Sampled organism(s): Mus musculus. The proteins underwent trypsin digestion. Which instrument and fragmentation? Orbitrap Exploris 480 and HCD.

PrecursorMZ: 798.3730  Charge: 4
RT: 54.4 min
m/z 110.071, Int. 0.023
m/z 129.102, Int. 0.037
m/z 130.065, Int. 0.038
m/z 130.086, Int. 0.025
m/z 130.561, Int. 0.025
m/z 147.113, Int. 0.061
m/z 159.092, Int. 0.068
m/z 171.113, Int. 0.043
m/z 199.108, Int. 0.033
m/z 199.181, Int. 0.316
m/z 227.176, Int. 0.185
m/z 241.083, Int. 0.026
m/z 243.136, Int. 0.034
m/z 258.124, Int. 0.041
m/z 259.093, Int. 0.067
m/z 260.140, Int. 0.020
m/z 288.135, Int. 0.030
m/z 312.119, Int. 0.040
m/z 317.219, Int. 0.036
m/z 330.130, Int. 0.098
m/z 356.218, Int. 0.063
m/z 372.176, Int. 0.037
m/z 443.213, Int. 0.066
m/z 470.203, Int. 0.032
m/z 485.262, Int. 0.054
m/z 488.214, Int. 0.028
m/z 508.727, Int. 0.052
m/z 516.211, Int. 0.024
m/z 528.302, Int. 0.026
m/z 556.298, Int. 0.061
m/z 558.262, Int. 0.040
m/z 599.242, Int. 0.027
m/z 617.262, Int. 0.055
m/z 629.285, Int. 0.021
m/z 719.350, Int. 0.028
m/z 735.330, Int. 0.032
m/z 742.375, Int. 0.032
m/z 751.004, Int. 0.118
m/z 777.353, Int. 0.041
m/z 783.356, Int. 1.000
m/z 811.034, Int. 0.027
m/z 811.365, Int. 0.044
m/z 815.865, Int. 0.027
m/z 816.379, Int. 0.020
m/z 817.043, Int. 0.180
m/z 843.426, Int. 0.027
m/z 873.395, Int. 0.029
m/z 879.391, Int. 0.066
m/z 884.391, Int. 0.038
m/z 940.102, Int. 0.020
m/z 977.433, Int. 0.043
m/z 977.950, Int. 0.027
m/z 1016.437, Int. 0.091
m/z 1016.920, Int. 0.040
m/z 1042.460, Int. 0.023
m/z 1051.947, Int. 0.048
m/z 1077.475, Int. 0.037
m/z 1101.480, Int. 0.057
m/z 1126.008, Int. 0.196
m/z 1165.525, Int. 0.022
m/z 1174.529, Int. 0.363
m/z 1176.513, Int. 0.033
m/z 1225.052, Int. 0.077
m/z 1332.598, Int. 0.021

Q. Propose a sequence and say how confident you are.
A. LIEEAWTPPAEGEHSLEGEVHC(cam)SAEDAVK
Probability correct: 99%

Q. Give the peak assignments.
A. 110.071 immonium H, 129.102 y1-H2O, 130.086 y1-NH3, 147.113 y1, 159.092 immonium W, 171.113 internal-AV, 199.108 internal-TP, 199.181 a2, 227.176 b2, 241.083 internal-EE-H2O, 243.136 internal-IE, 258.124 internal-AW, 259.093 internal-EE, 260.140 internal-WT-CO, 288.135 internal-WT, 312.119 internal-EEA-H2O, 317.219 y3, 330.130 internal-EEA, 356.218 b3, 372.176 internal-IEE, 443.213 internal-IEEA, 485.262 b4, 488.214 internal-EAWT, 508.727 y9²⁺, 516.211 internal-EEAW, 528.302 a5, 556.298 b5, 558.262 y10²⁺, 719.350 y7, 742.375 b6, 751.004 y21³⁺, 783.356 y22³⁺, 815.865 y15²⁺, 817.043 y23³⁺, 843.426 b7, 879.391 y8, 977.433 y18²⁺, 1016.437 y9, 1077.475 y20²⁺, 1126.008 y21²⁺, 1165.525 y22-H2O²⁺, 1174.529 y22²⁺, 1225.052 y23²⁺

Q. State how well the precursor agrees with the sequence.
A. Theoretical m/z = 798.3713, thus error = +2.1 ppm.

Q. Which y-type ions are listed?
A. y1, y3, y7, y8, y9, y10, y15, y18, y20, y21, y22 and y23.